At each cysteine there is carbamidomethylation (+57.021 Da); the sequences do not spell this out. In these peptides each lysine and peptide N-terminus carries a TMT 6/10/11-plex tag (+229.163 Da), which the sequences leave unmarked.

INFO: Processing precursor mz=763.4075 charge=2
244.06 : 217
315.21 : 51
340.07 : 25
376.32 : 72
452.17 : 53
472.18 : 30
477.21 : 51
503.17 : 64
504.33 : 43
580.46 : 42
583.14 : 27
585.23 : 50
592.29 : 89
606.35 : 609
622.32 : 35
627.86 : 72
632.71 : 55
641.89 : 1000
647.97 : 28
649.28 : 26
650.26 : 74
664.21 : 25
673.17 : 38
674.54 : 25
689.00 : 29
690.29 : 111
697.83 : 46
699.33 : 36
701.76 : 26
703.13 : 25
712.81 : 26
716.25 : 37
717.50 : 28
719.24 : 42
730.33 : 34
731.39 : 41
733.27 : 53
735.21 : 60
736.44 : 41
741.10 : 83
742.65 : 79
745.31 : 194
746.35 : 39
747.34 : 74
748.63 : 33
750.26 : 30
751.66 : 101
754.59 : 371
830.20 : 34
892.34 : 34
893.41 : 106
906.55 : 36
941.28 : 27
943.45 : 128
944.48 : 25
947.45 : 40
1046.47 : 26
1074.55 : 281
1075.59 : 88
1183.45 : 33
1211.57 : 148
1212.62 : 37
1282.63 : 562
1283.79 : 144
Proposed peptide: LLEMNLMHAPQ, probability 0.99
PTMs: only the fixed ones
Formula: C64[13C]4H113N16[15N]O18S2
Precursor mass error: +0.6 ppm
Share of listed intensity explained: 65%
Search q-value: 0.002
Protein match: Clathrin heavy chain 1 (CLTC, Q00610)
Protein positions: 584-594
Termini: one end was not made by the enzyme
Residues whose order the peaks leave open: L2-E3, N5-L6
Ions assigned: y2 +PQ at 244.06 | y4 +HA at 452.17 | y8 at 941.28 | y10 +LE at 1183.45 | y10++ at 592.29 | b3 +LLE at 585.23 | b4 +M at 716.25 | b6 +NL at 943.45 | b7 +M at 1074.55 | b8 +H at 1211.57 | b8++ at 606.35 | b9 +A at 1282.63 | b9++ at 641.89 | b10++ +P at 690.29 | prec-H2O++ at 754.59 | b6 M+1 at 944.48 | b7 M+1 at 1075.59 | b8 M+1 at 1212.62 | b9 M+1 at 1283.79

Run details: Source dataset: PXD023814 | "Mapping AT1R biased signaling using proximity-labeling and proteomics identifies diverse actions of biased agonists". The origin of the sample is Homo sapiens. Experimental condition: material: cells (streptavidin-enriched proximity-labeled proteins); genotype: doxycycline-inducible AT1R-APEX overexpression; extract: biotin-streptavidin enrichment; method: TMT multiplexed labeling, Orbitrap. Digest: trypsin. The fragmentation method was CID. Fragment tolerance: 0.5 m/z.